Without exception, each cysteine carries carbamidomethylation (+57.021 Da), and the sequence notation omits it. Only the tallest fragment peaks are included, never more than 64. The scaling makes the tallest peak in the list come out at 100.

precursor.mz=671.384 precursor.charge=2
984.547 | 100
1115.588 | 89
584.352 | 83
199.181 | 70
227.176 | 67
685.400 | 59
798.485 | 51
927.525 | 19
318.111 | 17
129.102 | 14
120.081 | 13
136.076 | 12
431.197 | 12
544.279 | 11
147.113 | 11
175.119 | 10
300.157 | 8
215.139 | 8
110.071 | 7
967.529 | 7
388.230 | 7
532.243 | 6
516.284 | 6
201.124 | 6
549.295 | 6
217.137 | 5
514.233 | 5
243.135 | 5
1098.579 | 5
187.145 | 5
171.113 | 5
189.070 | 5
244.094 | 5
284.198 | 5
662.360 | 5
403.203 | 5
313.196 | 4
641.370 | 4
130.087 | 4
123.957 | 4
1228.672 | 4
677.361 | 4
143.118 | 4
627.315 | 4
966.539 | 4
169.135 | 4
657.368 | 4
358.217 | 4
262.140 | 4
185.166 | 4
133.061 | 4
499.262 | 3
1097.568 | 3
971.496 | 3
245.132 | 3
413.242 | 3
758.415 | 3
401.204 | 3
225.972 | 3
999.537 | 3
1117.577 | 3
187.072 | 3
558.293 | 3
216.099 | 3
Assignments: 175.119 is y1+ | 388.230 is y4+ | 584.352 is y6+ | 685.400 is y7+ | 798.485 is y8+ | 927.525 is y9+ | 984.547 is y10+ | 1115.588 is y11+ | 558.293 is y11++ | 1228.672 is y12+ | 227.176 is b2+ | 358.217 is b3+ | 544.279 is b5+ | 657.368 is b6+ | 758.415 is b7+ | 313.196 is y3-H2O+ | 966.539 is y10-H2O+ | 967.529 is y10-NH3+ | 1097.568 is y11-H2O+ | 549.295 is y11-H2O++ | 199.181 is a2+ | 516.284 is a5+ | 187.072 is internal-GE | 187.145 is internal-LT-CO | 189.070 is internal-MG | 215.139 is internal-LT | 217.137 is internal-LM-CO | 243.135 is internal-EL | 245.132 is internal-LM | 300.157 is internal-GEL | 318.111 is internal-MGE | 401.204 is internal-GELT | 431.197 is internal-LMGE
Potential peptides:
- LLMGELTPVGGVR	99%
Formula: C59H104N16O17S
Calculated monoisotopic mass: 1340.7486 Da
Intensity explained: 81%
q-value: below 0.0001
Observed mass: 1340.753 Da
Residues the ladder does not order: P8-V9, G10-V12

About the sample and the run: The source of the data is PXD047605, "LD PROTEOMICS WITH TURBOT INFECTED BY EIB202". Species sampled: Scophthalmus maximus. Sample conditions: material: liver lipid droplets; time: 48 hours post-injection; treatment: PBS injection (control). Proteins were cut into peptides with trypsin. Run on Q Exactive HF, fragmented with HCD.